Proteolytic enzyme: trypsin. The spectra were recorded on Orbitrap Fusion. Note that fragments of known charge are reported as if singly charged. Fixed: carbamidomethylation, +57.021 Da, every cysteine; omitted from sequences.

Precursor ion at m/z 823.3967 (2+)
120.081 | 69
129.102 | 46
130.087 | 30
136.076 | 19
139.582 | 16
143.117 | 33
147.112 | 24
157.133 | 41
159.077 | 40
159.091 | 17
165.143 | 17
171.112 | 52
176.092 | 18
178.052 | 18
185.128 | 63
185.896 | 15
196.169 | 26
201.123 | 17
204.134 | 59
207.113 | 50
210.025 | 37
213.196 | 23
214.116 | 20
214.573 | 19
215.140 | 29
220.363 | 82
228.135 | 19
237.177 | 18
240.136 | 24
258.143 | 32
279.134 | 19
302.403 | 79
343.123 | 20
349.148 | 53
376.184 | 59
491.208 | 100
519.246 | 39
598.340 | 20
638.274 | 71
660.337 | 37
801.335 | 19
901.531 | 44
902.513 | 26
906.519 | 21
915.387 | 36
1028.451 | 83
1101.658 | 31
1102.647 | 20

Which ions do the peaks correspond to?
147.112	y1 +K
204.134	y2 +G
376.184	y4 +GD
491.208	y5 +N[Deamidated]
638.274	y6 +F
801.335	y7 +Y
915.387	y8 +N
1028.451	y9 +L
171.112	b2 +VA
258.143	b3 +S
519.246	b5 +FN
129.102	y1-H2O
130.087	y1-NH3
240.136	b3-H2O
143.117	a2
159.077	int. AS
214.116	int. NV
228.135	int. LN
349.148	int. SFN
120.081	immonium F
136.076	immonium Y

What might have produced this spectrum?
#1 VASFNVLNYFN[Deamidated]GDGK, probability 99%

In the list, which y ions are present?
y1, y2, y4, y5, y6, y7, y8 and y9.

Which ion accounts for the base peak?
The m/z 491.208 peak is y5, meaning the last 5 residues (NGDGK), charge 1+.

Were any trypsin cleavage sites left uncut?
None.